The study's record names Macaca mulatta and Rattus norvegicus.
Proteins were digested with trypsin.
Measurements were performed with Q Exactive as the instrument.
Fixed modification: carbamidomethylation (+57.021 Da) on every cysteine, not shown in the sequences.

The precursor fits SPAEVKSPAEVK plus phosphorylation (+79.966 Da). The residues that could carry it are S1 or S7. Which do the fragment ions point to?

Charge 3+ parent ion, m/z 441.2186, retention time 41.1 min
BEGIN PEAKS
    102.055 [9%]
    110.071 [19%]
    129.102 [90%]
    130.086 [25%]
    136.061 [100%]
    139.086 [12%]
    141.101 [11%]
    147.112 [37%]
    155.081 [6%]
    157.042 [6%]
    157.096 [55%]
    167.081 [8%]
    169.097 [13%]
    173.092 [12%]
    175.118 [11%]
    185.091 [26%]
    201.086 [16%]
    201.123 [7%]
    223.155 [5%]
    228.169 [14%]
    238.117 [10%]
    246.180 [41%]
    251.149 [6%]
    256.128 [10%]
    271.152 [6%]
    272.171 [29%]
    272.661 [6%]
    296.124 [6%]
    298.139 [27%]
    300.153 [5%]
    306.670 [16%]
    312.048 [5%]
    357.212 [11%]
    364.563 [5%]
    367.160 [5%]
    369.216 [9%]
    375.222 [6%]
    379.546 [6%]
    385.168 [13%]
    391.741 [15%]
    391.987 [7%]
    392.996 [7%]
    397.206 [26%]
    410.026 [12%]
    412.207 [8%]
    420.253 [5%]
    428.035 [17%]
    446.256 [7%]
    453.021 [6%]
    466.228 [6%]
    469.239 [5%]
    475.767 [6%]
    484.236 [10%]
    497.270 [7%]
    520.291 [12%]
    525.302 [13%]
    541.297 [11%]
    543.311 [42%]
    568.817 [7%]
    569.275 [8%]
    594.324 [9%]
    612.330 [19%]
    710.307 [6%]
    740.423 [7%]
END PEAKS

The site is S7, that is, SPAEVKS[+79.9663]PAEVK. A fit to b2 at 185.091, b4 at 385.168 and b5 at 484.236 is obtained with S7 and not with S1.

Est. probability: 99%
Peak labels:
imm(E): 102.06
y1-18: 129.10
y1-17: 130.09
int PA-28: 141.10
y1: 147.11
a2: 157.10
b2-18: 167.08
int PA: 169.10
int AE-28: 173.09
b2: 185.09
int AE: 201.09
y2-18: 228.17
b3-18: 238.12
y2: 246.18
b3: 256.13
int PAE: 298.14
int AEV: 300.15
b6^2+: 306.67
y3-18: 357.21
b4-18: 367.16
y3: 375.22
b4: 385.17
int PAEV: 397.21
y11^3+: 412.21
y8-98^2+: 420.25
y4: 446.26
b5-18: 466.23
y8^2+: 469.24
b5: 484.24
y10-98^2+: 520.29
y5-18: 525.30
y5: 543.31
y11-98^2+: 568.82
y10^2+: 569.28
b6-18: 594.32
b6: 612.33
y6: 710.31
y7-98: 740.42